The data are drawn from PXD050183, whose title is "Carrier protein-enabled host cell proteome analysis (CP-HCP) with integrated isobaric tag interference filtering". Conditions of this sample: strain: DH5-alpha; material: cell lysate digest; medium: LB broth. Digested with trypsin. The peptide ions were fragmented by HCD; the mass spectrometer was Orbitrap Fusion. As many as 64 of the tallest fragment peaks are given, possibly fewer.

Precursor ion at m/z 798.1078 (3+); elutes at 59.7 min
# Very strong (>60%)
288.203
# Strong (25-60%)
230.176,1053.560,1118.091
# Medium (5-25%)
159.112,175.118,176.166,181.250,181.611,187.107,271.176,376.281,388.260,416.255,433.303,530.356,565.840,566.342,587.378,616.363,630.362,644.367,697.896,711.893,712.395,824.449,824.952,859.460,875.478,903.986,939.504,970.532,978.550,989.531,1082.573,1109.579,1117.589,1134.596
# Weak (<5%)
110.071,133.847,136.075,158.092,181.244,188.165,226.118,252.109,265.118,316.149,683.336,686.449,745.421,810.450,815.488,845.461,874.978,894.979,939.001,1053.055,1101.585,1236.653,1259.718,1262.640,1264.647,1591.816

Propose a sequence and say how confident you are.
[TMT6plex]-WIDK[TMT6plex]EEYPQSAAIDLR - 0.99

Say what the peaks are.
136.075 is imm(Y), 158.092 is y1-NH3, 175.118 is y1, 226.118 is int(PQ), 271.176 is y2-NH3, 288.203 is y2, 388.260 is a1, 416.255 is b1, 565.840 is b5^2, 566.342 is b5^2 isotope, 616.363 is a3, 630.362 is b6^2, 644.367 is b3, 711.893 is b7^2, 712.395 is b7^2 isotope, 745.421 is y7, 824.449 is b9^2, 824.952 is b9^2 isotope, 859.460 is b10-NH3^2, 874.978 is y13^2, 875.478 is y13^2 isotope, 894.979 is b11-NH3^2, 939.001 is b12^2, 970.532 is y9, 1053.055 is b14^2, 1109.579 is b15^2, 1259.718 is b6, 1262.640 is y11

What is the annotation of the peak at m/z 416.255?
The m/z 416.255 peak is b1, meaning the first residue (W), charge 1+.

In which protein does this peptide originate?
Glutamate decarboxylase alpha (gadA, P58228), residues 84 to 99; it is shared, with other genes numbering 1.

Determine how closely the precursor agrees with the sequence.
The calculated m/z comes out at 798.1019, for an error of +7.3 ppm.

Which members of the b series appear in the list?
b1, b3, b5, b6, b7, b9, b12, b14 and b15.